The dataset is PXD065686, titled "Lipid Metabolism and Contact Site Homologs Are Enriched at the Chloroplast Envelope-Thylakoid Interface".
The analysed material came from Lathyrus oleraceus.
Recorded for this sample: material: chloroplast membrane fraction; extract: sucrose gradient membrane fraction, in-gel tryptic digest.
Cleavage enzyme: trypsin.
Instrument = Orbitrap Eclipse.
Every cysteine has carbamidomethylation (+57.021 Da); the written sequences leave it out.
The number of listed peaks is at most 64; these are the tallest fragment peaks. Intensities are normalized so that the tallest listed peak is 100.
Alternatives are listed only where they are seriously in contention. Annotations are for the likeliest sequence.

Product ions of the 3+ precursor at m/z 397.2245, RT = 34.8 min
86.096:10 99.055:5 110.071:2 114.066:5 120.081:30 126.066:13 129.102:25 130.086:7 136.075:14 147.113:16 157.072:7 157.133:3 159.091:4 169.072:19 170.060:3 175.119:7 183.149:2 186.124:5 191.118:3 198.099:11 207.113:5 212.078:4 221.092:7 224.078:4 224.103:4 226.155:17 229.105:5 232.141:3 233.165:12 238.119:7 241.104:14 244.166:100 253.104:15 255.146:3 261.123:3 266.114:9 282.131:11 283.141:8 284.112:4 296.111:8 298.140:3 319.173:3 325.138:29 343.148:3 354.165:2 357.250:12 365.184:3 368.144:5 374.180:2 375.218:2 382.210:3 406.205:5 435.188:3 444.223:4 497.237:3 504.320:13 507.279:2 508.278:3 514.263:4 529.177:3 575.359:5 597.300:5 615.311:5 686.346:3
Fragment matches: 147.113 (y1+), 244.166 (y2+), 357.250 (y3+), 504.320 (y4+), 575.359 (y5+), 514.263 (b5+), 615.311 (b6+), 686.346 (b7+), 129.102 (y1-H2O+), 130.086 (y1-NH3+), 226.155 (y2-H2O+), 283.141 (b3-NH3+), 382.210 (b4-NH3+), 191.118 (b4-H2O++), 497.237 (b5-NH3+), 597.300 (b6-H2O+), 186.124 (int. GK), 435.188 (int. DTAF), 86.096 (imm. L/I), 120.081 (imm. F)
Likeliest peptide: NGKVDTAFIPK
Posterior probability: 99%
Elemental formula: C54H88N14O16 | Precursor mass error: +1.2 ppm | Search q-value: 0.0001 | Protein's organism: Pisum sativum | Precursor neutral mass: 1188.652 Da